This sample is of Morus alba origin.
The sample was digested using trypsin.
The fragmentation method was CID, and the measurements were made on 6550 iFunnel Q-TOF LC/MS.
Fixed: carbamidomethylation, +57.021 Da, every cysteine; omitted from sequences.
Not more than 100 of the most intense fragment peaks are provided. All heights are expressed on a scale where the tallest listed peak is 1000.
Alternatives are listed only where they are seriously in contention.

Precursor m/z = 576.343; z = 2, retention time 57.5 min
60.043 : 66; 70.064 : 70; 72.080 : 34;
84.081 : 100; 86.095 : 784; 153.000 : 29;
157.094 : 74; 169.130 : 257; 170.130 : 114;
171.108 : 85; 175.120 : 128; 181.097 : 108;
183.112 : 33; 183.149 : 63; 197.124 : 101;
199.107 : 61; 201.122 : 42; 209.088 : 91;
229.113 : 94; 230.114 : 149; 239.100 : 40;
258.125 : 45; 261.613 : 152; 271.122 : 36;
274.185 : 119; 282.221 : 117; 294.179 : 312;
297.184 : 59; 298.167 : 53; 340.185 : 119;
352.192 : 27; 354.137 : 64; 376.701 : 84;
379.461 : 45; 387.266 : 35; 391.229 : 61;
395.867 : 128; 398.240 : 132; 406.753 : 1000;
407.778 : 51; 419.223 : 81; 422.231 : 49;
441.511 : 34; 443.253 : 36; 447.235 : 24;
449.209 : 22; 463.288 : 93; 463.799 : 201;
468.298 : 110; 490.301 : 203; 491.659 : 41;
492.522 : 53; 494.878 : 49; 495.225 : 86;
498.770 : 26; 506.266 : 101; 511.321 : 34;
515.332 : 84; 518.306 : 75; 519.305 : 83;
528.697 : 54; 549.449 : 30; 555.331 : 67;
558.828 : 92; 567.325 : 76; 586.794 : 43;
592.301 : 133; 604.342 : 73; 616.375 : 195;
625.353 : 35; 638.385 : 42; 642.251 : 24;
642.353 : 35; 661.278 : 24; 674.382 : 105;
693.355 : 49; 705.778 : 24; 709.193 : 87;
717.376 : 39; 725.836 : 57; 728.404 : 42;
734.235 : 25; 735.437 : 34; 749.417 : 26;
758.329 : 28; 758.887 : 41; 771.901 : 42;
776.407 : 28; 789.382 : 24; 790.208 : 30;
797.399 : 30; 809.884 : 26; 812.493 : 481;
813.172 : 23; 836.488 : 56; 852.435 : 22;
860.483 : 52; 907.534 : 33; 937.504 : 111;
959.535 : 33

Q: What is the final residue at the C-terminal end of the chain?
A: Arginine (R).

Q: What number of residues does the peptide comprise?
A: It has 10 residues.

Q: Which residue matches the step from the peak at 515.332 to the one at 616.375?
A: The step is 101.043; threonine (T) has residue mass 101.048 and matches it.

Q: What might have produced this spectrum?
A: EPIPVTQLVR
Match confidence: 0.99

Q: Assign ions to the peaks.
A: P immonium at 70.064; V immonium at 72.080; L/I immonium at 86.095; y1 at 175.120; a2 at 199.107; b2-18 at 209.088; y2 at 274.185; b3 at 340.185; y3 at 387.266; y7-17^2 at 398.240; y7^2 at 406.753; b4-18 at 419.223; y8^2 at 463.288; y4 at 515.332; b5-18 at 518.306; y5 at 616.375; internal PVTQLV at 638.385; y7 at 812.493; b8-18 at 860.483

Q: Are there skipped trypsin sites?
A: It has none.

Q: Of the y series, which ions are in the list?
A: y1, y2, y3, y4, y5, y7 and y8.